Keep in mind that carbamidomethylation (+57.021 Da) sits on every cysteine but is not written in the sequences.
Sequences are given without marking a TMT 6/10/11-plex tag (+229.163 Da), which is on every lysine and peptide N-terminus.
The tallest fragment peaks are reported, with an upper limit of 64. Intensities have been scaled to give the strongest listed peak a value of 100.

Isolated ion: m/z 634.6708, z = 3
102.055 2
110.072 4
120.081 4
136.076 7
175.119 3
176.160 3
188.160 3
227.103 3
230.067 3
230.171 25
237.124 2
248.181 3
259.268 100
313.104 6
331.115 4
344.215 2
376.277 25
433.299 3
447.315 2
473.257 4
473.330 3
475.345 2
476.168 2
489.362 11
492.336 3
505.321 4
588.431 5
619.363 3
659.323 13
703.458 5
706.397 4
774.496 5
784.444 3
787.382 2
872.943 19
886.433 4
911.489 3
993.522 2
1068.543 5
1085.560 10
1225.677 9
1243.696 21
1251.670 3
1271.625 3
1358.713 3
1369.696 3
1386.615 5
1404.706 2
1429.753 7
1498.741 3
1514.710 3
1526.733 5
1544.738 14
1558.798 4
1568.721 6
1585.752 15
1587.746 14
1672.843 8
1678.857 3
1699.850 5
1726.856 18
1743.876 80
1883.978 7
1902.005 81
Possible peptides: unidentified
Observed mass: 1900.991 Da

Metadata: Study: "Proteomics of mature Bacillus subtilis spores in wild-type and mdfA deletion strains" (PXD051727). Sample from Bacillus subtilis PY79. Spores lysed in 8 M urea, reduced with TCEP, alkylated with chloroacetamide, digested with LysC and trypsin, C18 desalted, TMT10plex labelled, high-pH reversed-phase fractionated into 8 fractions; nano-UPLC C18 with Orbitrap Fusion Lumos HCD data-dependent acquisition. Sample details: strain: PY79; material: mature spores; extract: high pH reversed-phase peptide fraction; fraction: 1. Enzymatic digestion was performed using trypsin.